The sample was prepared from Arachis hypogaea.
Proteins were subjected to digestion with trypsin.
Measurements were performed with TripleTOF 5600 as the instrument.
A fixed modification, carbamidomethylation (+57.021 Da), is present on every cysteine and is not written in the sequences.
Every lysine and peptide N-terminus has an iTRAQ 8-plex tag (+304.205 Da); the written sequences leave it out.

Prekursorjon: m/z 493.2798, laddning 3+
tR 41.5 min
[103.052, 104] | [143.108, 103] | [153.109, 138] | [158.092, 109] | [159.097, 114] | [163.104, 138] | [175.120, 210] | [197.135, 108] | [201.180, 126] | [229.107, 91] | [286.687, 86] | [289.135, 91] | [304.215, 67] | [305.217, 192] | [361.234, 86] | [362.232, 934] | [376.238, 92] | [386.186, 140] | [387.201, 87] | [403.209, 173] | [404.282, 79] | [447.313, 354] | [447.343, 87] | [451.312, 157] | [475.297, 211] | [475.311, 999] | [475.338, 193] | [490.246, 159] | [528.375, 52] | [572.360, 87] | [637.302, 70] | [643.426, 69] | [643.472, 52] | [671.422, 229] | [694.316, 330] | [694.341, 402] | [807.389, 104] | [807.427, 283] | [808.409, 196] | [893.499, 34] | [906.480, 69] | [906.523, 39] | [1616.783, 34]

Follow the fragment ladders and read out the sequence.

The precursor at m/z 493.2798, charge 3+, has a neutral mass of 1476.818 Da.

y ladder, starting at 19.018 for water plus a proton, read from the C-terminus:
y1 175.120: +156.102 = R
y3 403.209: +228.089 = a gap that may be M + P, or N + N (this step gives no order)
y4 490.246: +87.037 = S
y5 637.302: +147.056 = F
y6 694.341: +57.039 = G
y7 807.427: +113.086 = L/I
y8 906.480: +99.053 = V
From the end of the y ladder to the whole peptide (MH+): 571.34 = an unassigned stretch

The b ladder begins at 1.007 (a proton) and is read from the N-terminus:
b1 362.232: +361.225 = G with the terminal +304.21
b2 475.311: +113.079 = L/I
b3 572.360: +97.049 = P
b4 671.422: +99.062 = V

Partial sequence: GLPVLGFS[gap 228.089]R. I and L are not distinguished.

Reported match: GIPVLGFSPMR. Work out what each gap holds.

PM accounts for the 228.089 gap (calc. 228.093).
The whole peptide comes to 1476.843 Da, against 1476.818 measured.

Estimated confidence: secure
Peak annotations: 158.092 is y1-NH3, 175.120 is y1, 289.135 is y2-NH3, 362.232 is b1, 386.186 is y3-NH3, 403.209 is y3, 447.313 is a2, 475.311 is b2, 490.246 is y4, 572.360 is b3, 637.302 is y5, 671.422 is b4, 694.341 is y6, 807.427 is y7, 906.480 is y8